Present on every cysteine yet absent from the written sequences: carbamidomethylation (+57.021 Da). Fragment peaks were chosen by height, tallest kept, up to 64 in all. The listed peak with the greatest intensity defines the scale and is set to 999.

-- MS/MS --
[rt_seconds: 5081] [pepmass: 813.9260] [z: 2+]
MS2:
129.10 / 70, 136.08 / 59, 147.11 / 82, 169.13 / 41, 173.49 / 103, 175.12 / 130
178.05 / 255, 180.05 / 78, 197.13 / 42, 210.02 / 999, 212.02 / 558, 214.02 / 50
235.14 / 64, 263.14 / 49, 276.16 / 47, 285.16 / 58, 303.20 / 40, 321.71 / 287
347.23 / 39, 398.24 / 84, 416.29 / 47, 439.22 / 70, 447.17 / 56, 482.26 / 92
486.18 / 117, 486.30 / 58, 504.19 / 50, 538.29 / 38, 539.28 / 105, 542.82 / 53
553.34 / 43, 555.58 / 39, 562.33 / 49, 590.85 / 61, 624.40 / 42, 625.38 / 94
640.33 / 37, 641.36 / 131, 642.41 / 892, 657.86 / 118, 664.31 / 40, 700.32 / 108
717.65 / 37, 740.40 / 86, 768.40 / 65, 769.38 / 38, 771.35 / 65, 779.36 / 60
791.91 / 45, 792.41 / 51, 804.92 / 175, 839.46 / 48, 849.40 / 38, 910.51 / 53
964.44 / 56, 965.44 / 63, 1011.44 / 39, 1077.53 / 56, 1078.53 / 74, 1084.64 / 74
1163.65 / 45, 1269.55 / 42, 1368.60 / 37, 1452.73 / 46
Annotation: 175.12 y_1 +R, 642.41 y_5, 562.33 y_10²⁺, 590.85 y_11²⁺ +G, 641.36 y_12²⁺ +T, 447.17 b_4, 504.19 b_5 +G, 700.32 b_7 +PV, 771.35 b_8 +A, 1452.73 b_14, 624.40 y_5-H2O, 625.38 y_5-NH3, 740.40 y_6-NH3, 839.46 y_7-NH3, 910.51 y_8-NH3, 1163.65 y_11-NH3, 486.18 b_5-H2O, 804.92 p-H2O²⁺, 482.26 int PVAVD
Leading candidate: [Acetyl]-SSETGPVAVDPTLRR - 99%
Mods: acetylation on the N-terminus
Chemical formula: C68H115N21O25
Error: +0.1 ppm
Share of listed intensity explained: 35%
Bonds covered: 7 of 14
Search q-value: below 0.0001
Taxon: Mus musculus
Observed mass: 1625.837 Da
Order taken from the database: S1-E3, P6-V7, V9-D10, P11-R14

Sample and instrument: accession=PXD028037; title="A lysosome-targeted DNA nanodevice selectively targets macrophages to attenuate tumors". Organism: Mus musculus. Digestion enzyme: trypsin. For these measurements the instrument was Orbitrap Fusion Lumos and fragmentation was done by HCD.